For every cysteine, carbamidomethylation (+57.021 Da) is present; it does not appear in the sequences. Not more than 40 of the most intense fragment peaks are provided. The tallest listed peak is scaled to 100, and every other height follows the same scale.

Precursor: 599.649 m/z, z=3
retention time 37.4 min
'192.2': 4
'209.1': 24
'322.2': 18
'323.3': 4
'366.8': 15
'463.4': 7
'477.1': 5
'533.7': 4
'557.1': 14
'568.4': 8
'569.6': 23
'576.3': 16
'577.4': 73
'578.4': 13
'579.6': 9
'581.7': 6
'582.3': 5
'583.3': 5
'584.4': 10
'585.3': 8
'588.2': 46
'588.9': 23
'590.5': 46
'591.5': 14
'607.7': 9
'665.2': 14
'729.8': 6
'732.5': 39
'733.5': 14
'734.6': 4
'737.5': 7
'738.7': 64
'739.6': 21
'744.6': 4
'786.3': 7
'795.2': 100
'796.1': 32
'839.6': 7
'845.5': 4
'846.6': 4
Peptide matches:
1. AHLFDTPGLLPHWHR, probability 0.99
Theoretical neutral mass: 1795.9271 Da
Cleavages seen: 9 of 14
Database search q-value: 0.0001
From protein: Uncharacterized protein (Tb06.4M18.770, Q584S1)
Location: 650-664
Precursor neutral mass: 1795.925 Da
Order taken from the database: P7-G8, P11-R15
Fragment matches: 209.1 -> b2; 322.2 -> b3; 366.8 -> y5²⁺; 477.1 -> b9²⁺; 533.7 -> b10²⁺; 557.1 -> y9²⁺; 576.3 -> y14³⁺; 584.4 -> b5; 607.7 -> y10²⁺; 665.2 -> y11²⁺; 732.5 -> y5; 733.5 -> y5+i; 738.7 -> y12²⁺; 795.2 -> y13²⁺; 839.6 -> b8; 845.5 -> y6

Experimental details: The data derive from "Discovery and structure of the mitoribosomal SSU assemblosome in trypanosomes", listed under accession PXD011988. Sampled organism(s): Trypanosoma brucei brucei TREU927. Experimental condition: strain: TREU927; material: affinity-purified mitoribosomal small subunit assembly intermediate. The proteins underwent trypsin digestion. Run on LTQ Orbitrap Elite. Fragment tolerance: 0.5 m/z.